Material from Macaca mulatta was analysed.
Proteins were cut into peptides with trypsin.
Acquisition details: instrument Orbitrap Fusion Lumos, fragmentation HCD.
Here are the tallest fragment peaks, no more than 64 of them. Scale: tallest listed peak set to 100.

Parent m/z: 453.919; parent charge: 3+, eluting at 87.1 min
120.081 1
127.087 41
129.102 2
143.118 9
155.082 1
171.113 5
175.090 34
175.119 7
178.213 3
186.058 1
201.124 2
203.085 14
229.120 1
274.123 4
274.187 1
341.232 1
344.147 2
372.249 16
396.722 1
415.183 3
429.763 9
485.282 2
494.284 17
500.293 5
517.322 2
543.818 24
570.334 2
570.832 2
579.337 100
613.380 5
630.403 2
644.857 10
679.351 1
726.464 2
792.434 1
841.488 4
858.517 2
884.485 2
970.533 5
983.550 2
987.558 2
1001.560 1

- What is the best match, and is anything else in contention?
  1. AMAVEDIISRVR, 0.99

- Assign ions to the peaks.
  175.119 is y1 | 274.187 is y2 | 517.322 is y4 | 630.403 is y5 | 372.249 is y6^2+ | 858.517 is y7 | 429.763 is y7^2+ | 987.558 is y8 | 494.284 is y8^2+ | 543.818 is y9^2+ | 579.337 is y10^2+ | 644.857 is y11^2+ | 203.085 is b2 | 274.123 is b3 | 500.293 is y4-NH3 | 613.380 is y5-NH3 | 726.464 is y6-NH3 | 841.488 is y7-NH3 | 970.533 is y8-NH3 | 485.282 is y8-H2O^2+ | 570.334 is y10-H2O^2+ | 175.090 is a2 | 143.118 is AV-CO internal | 171.113 is AV internal | 201.124 is IS internal | 229.120 is VE internal | 344.147 is VED internal | 415.183 is AVED internal | 570.832 is y10-H2O^2+ isotope

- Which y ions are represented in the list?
  y1, y2, y4, y5, y6, y7, y8, y9, y10 and y11.